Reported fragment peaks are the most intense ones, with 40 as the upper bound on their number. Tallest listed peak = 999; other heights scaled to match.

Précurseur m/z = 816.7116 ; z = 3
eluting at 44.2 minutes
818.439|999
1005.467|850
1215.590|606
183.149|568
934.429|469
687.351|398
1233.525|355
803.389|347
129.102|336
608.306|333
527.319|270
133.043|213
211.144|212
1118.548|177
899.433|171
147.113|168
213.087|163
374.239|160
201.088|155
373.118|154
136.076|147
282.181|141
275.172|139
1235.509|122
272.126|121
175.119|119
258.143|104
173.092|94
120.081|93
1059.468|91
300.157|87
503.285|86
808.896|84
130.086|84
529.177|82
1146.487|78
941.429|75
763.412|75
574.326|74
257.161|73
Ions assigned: 129.102 = y1-H2O, 130.086 = y1-NH3, 133.043 = imm. C(cam), 147.113 = y1, 173.092 = internal AE-CO, 201.088 = internal AE, 211.144 = b2-NH3, 213.087 = internal PD, 257.161 = y2-H2O, 258.143 = y2-NH3, 272.126 = internal SSP, 275.172 = y2, 282.181 = b3-NH3, 300.157 = internal VAE, 373.118 = internal C[Carbamidomethyl]PD, 374.239 = y3, 503.285 = y4, 527.319 = b5, 574.326 = y5, 608.306 = y11++, 687.351 = b6, 803.389 = y7, 899.433 = b8, 934.429 = y8, 1005.467 = y9, 1059.468 = b9, 1118.548 = y10, 1146.487 = b10, 1215.590 = y11, 1233.525 = b11
Ranked matches:
  KVAEVC[Carbamidomethyl]PDC[Carbamidomethyl]SSPIAMDNAEVQK - 0.99
Formula: C100H166N28O37S3 | Calculated monoisotopic mass: 2447.1131 Da | Precursor error: -0.0 ppm | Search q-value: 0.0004 | Source protein: Cystatin fetuin-B-type domain-containing protein (A0A8P4G3X5) | Organism: Dicentrarchus labrax | Observed mass: 2447.113 Da | Order not shown by the fragments: K1-V5, P7-D8, D16-N17

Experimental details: The sample was taken from Dicentrarchus labrax. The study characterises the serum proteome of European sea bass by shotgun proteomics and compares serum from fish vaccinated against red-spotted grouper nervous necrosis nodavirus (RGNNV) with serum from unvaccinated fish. The peptides result from digestion with trypsin. MS/MS acquired on Orbitrap Exploris 480.